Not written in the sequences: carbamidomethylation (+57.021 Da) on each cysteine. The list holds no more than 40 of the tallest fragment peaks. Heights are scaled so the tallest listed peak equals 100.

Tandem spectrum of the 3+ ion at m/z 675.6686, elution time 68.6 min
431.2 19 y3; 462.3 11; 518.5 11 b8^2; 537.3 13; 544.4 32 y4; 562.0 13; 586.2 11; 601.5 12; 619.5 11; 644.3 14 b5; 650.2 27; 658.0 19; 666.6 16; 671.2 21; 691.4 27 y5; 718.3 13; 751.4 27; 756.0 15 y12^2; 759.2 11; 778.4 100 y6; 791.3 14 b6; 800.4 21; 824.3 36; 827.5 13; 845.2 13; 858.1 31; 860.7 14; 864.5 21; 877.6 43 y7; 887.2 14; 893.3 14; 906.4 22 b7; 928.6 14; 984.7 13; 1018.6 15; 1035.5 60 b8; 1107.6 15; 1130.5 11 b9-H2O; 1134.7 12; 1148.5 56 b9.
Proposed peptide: KEEQEFDELVSFIQQR (99%)
PTMs: none
Chemical formula: C89H137N23O31
Calculated monoisotopic mass: 2023.9851 Da
Precursor mass error: -0.5 ppm
Intensity explained: 48%
Backbone bonds with an ion: 10 of 15
From protein: Titin (TTN, A0ABM5EUM0)
Protein's organism: Pogona vitticeps
Neutral mass: 2023.984 Da

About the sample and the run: This one is from Pogona vitticeps. enzyme=trypsin. Note that the instrument was Orbitrap Fusion Lumos. Fragment m/z values are accurate only to about 0.5.